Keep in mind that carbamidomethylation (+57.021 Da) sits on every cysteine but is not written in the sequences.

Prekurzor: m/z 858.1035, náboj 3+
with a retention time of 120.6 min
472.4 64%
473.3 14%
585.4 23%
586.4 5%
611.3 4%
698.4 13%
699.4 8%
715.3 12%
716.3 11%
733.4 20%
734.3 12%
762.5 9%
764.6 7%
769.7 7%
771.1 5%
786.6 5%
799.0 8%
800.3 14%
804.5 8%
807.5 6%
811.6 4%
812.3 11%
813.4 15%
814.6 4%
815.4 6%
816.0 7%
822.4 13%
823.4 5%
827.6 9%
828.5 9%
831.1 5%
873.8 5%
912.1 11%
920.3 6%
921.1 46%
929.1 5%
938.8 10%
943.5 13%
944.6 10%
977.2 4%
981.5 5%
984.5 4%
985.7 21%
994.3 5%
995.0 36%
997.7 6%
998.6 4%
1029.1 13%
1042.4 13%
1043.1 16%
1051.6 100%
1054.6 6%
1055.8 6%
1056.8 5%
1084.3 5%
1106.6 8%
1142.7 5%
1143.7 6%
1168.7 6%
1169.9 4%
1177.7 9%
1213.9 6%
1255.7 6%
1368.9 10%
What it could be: {"DLCQSEPIYANLNGGLELLPDLK": "firm"}
Molecular formula: C113H182N28O38S
Theoretical neutral mass: 2571.2891 Da
Bonds covered: 11 of 22
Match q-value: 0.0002
Protein match: Fatty acid synthase subunit alpha (fas2, Q10289)
Protein positions: 873-895
Protein's organism: Schizosaccharomyces pombe
Observed mass: 2571.289 Da
Residues the ladder does not order: D1-E6, P7-I8, N11-L12, G15-L16, E17-L18, P20-L22
Identified fragments:
y4 472.4
y4 M+1 473.3
y5 585.4
y6 or y13++ 698.4
b6-H2O 715.3
b6 733.4
b6 M+1 734.3
b7-H2O 812.3
b7-NH3 813.4
b7-NH3 M+1 814.6
y7 827.6
b17-H2O++ 929.1
b8 943.5
b8 M+1 944.6
y9 997.7
y9 M+1 998.6
y10 1054.6
b9 1106.6
y11 1168.7
y11 M+1 1169.9
b10 1177.7
b22++ 1213.9

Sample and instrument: Sample origin: Schizosaccharomyces pombe OY26. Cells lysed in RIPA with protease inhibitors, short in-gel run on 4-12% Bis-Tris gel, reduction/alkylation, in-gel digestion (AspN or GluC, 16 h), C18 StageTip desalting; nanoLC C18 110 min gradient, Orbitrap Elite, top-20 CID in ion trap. Experimental condition: strain: oy26; material: whole cell lysate; extract: in-gel digest with AspN. The proteins had been digested by Asp-N. Mass spectrometer: LTQ Orbitrap Elite. Fragmentation method: CID. Fragment tolerance: 0.5 m/z.